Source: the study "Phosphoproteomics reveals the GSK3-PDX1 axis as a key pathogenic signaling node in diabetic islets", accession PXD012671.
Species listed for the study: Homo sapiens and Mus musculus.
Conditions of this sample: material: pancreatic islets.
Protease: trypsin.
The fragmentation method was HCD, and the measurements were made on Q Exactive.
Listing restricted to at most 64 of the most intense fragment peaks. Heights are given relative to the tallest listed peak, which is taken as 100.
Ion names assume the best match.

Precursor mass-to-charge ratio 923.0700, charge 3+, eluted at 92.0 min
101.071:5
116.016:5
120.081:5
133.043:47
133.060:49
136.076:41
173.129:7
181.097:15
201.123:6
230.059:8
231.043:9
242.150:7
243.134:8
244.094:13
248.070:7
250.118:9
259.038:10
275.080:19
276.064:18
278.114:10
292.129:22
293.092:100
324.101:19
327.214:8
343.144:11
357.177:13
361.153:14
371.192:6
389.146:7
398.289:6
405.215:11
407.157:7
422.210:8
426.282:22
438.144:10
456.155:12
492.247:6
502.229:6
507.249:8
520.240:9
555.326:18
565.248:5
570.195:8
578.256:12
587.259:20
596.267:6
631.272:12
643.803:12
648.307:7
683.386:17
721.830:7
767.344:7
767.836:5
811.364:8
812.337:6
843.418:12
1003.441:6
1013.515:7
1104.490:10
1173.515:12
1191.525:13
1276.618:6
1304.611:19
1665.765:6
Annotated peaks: 101.071 [immonium Q], 133.043 [immonium C(cam)], 133.060 [y_1], 136.076 [immonium Y], 173.129 [int. SI-CO], 201.123 [int. SI], 230.059 [int. C(+57.02)S-H2O], 242.150 [int. QL], 243.134 [int. LE], 244.094 [int. EN], 248.070 [int. C(+57.02)S], 250.118 [int. NY-CO], 275.080 [y_2-H2O], 276.064 [y_2-NH3], 278.114 [int. NY], 292.129 [int. YQ], 293.092 [y_2], 324.101 [int. YC(+57.02)], 327.214 [b_3], 343.144 [int. SIC(+57.02)-H2O], 357.177 [int. VEQ], 361.153 [int. SIC(+57.02)], 371.192 [int. QLE], 389.146 [int. ENY-H2O], 398.289 [a_4], 405.215 [int. LYQ], 407.157 [int. ENY], 422.210 [b_7^2], 426.282 [b_4], 438.144 [y_3-H2O], 456.155 [y_3], 492.247 [int. SLYQ], 502.229 [b_8^2], 520.240 [int. LENY], 555.326 [b_5], 570.195 [y_4], 587.259 [b_10-H2O^2], 596.267 [b_10^2], 643.803 [b_11-H2O^2], 683.386 [b_6], 767.344 [b_13-H2O^2], 767.836 [b_13-NH3^2], 812.337 [y_6], 843.418 [b_7], 1003.441 [b_8], 1104.490 [b_9], 1173.515 [b_10-H2O], 1191.525 [b_10], 1276.618 [a_11], 1304.611 [b_11]
Call: RGIVEQC(+57.02)C(+57.02)TSIC(+57.02)SLYQLENYC(+57.02)N
Posterior probability: 0.99
Modifications: carbamidomethylation on C7, carbamidomethylation on C8, carbamidomethylation on C12 and carbamidomethylation on C21
Elemental formula: C113H179N33O40S4
Calculated monoisotopic mass: 2766.1870 Da
Mass error: +0.4 ppm
Intensity explained: 86%
Protein's organism: Homo sapiens
Precursor neutral mass: 2766.188 Da
Order taken from the database: R1-I3, C12-Q16, L17-E18